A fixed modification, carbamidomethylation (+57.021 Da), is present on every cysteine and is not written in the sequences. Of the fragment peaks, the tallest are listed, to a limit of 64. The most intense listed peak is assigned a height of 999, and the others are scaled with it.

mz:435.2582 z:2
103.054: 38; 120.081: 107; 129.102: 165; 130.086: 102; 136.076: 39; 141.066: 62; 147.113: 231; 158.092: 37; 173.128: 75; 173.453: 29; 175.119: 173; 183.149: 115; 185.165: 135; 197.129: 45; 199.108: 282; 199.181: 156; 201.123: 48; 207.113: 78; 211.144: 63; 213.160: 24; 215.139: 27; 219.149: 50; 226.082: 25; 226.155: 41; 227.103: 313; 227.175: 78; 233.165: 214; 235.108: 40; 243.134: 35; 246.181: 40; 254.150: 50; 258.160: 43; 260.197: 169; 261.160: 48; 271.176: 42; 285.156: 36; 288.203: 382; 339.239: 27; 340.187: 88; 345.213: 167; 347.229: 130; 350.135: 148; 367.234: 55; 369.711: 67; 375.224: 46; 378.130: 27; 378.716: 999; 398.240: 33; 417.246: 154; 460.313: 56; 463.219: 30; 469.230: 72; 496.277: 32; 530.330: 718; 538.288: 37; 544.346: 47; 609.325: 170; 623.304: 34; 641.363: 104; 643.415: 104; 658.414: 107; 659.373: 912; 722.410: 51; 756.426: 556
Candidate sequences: {"LPELEIR": "confident, 99%"}
Calculated mass: 868.5018 Da | Bond coverage: 6 of 6 | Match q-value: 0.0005 | Protein: Biopolymer transport protein ExbD-like (SMUL_0690, A0AA86AKK1) | Neutral mass: 868.502 Da | Residues the ladder does not order: none
Ion assignments:
103.054: 38 = unassigned; 120.081: 107 = unassigned; 129.102: 165 = unassigned; 130.086: 102 = unassigned; 136.076: 39 = unassigned; 141.066: 62 = unassigned; 147.113: 231 = unassigned; 158.092: 37 = y1-NH3; 173.128: 75 = unassigned; 173.453: 29 = unassigned; 175.119: 173 = y1; 183.149: 115 = a2; 185.165: 135 = unassigned; 197.129: 45 = unassigned; 199.108: 282 = internal PE-CO; 199.181: 156 = unassigned; 201.123: 48 = unassigned; 207.113: 78 = unassigned; 211.144: 63 = b2; 213.160: 24 = unassigned; 215.139: 27 = internal EL-CO; 219.149: 50 = unassigned; 226.082: 25 = unassigned; 226.155: 41 = unassigned; 227.103: 313 = internal PE; 227.175: 78 = unassigned; 233.165: 214 = unassigned; 235.108: 40 = unassigned; 243.134: 35 = internal EL; 246.181: 40 = unassigned; 254.150: 50 = unassigned; 258.160: 43 = unassigned; 260.197: 169 = unassigned; 261.160: 48 = unassigned; 271.176: 42 = y2-NH3; 285.156: 36 = unassigned; 288.203: 382 = y2; 339.239: 27 = unassigned; 340.187: 88 = b3; 345.213: 167 = unassigned; 347.229: 130 = unassigned; 350.135: 148 = unassigned; 367.234: 55 = unassigned; 369.711: 67 = y6-H2O 2+; 375.224: 46 = unassigned; 378.130: 27 = unassigned; 378.716: 999 = y6 2+; 398.240: 33 = unassigned; 417.246: 154 = y3; 460.313: 56 = unassigned; 463.219: 30 = unassigned; 469.230: 72 = internal PELE; 496.277: 32 = unassigned; 530.330: 718 = y4; 538.288: 37 = unassigned; 544.346: 47 = unassigned; 609.325: 170 = unassigned; 623.304: 34 = unassigned; 641.363: 104 = y5-H2O; 643.415: 104 = unassigned; 658.414: 107 = unassigned; 659.373: 912 = y5; 722.410: 51 = unassigned; 756.426: 556 = y6

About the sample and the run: The study's record names Sulfurospirillum multivorans and Sulfurospirillum cavolei NBRC 109482. Cells lysed by bead mill; crude extract run briefly into SDS gel, band excised, reduced, alkylated, trypsin digested, ZipTip desalted; nano-LC C18 90 min gradient, Orbitrap Fusion DDA with HCD. Experimental condition: material: cells; extract: crude extract, short SDS gel cleanup. The peptides result from digestion with trypsin. These are HCD spectra acquired on Orbitrap Fusion.